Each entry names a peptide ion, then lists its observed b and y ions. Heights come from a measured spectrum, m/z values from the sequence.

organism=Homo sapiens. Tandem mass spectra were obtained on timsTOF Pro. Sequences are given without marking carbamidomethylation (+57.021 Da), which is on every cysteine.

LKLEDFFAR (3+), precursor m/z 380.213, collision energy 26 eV
- 242.186  299 (b2)
- 246.156  303 (y2)
- 355.270  142 (b3)
- 393.224  1000 (y3)
- 484.313  215 (b4)
- 513.274  161 (y8^2)
- 540.293  190 (y4)
- 599.340  139 (b5)
- 655.320  252 (y5)
- 784.362  321 (y6)
- 897.446  252 (y7)

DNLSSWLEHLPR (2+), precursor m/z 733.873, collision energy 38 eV
- 230.077  301 (b2)
- 272.172  1000 (y2)
- 343.161  545 (b3)
- 385.256  399 (y3)
- 430.193  322 (b4)
- 522.315  434 (y4)
- 651.357  469 (y5)
- 703.305  245 (b6)
- 764.441  357 (y6)
- 950.521  77 (y7)
- 1037.553  210 (y8)
- 1082.490  175 (b9)
- 1124.585  301 (y9)
- 1195.574  336 (b10)
- 1237.669  77 (y10)

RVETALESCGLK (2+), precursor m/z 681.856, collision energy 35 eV
- 260.197  463 (y2)
- 317.218  610 (y3)
- 385.219  537 (b3)
- 477.249  389 (y4)
- 486.267  421 (b4)
- 557.304  674 (b5)
- 564.281  1000 (y5)
- 670.388  779 (b6)
- 693.324  421 (y6)
- 799.431  832 (b7)
- 806.408  253 (y7)
- 877.445  137 (y8)
- 886.463  126 (b8)
- 978.492  621 (y9)
- 1046.494  105 (b9)
- 1103.515  253 (b10)
- 1107.535  116 (y10)
- 1216.599  379 (b11)

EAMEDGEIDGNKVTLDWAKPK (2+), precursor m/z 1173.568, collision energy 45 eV
- 372.261  699 (y3)
- 576.197  1000 (b5)
- 629.377  747 (y5)
- 744.404  626 (y6)
- 875.345  277 (b8)
- 990.372  120 (b9)
- 1185.699  337 (y10)

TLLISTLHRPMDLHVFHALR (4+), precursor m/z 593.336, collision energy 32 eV
- 215.139  800 (b2)
- 248.653  1000 (y4^2)
- 288.203  326 (y2)
- 328.223  242 (b3)
- 359.240  758 (y3)
- 371.722  716 (y6^2)
- 440.251  811 (y7^2)
- 496.299  800 (y4)
- 496.793  295 (y8^2)
- 643.367  631 (y5)
- 668.353  411 (y11^2)
- 742.436  737 (y6)
- 742.471  474 (b7)
- 746.404  432 (y12^2)
- 746.421  895 (b13^2)
- 814.933  232 (y13^2)
- 814.951  263 (b14^2)
- 871.475  284 (y14^2)
- 879.495  537 (y7)
- 921.999  610 (y15^2)
- 965.515  495 (y16^2)
- 992.579  105 (y8)
- 1022.057  116 (y17^2)
- 1335.699  400 (y11)

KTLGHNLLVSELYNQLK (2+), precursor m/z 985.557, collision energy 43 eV
- 260.197  118 (y2)
- 388.255  1000 (y3)
- 502.298  365 (y4)
- 537.314  506 (b5)
- 651.357  894 (b6)
- 665.362  506 (y5)
- 764.441  706 (b7)
- 877.525  600 (b8)
- 907.488  318 (y7)
- 976.594  306 (b9)
- 994.520  553 (y8)
- 1093.589  271 (y9)
- 1206.673  506 (y10)
- 1468.816  329 (b13)

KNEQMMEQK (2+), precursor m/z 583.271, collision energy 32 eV
- 275.171  630 (y2)
- 372.188  315 (b3)
- 404.214  781 (y3)
- 535.254  397 (y4)
- 631.287  699 (b5)
- 666.295  548 (y5)
- 762.327  425 (b6)
- 794.354  301 (y6)
- 891.370  1000 (b7)
- 923.396  329 (y7)
- 1037.439  397 (y8)

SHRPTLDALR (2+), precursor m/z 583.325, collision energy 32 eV
- 225.098  636 (b2)
- 359.240  687 (y3)
- 381.199  1000 (b3)
- 474.267  542 (y4)
- 478.252  627 (b4)
- 692.384  85 (b6)
- 785.452  780 (y7)
- 807.411  915 (b7)
- 878.448  441 (b8)
- 991.532  203 (b9)

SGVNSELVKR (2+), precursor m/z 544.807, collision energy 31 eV
- 244.129  106 (b3)
- 303.214  174 (y2)
- 358.172  97 (b4)
- 402.282  225 (y3)
- 445.204  313 (b5)
- 515.366  458 (y4)
- 574.247  169 (b6)
- 644.409  411 (y5)
- 687.331  174 (b7)
- 731.441  377 (y6)
- 786.399  97 (b8)
- 845.484  1000 (y7)
- 944.552  165 (y8)
- 1001.574  114 (y9)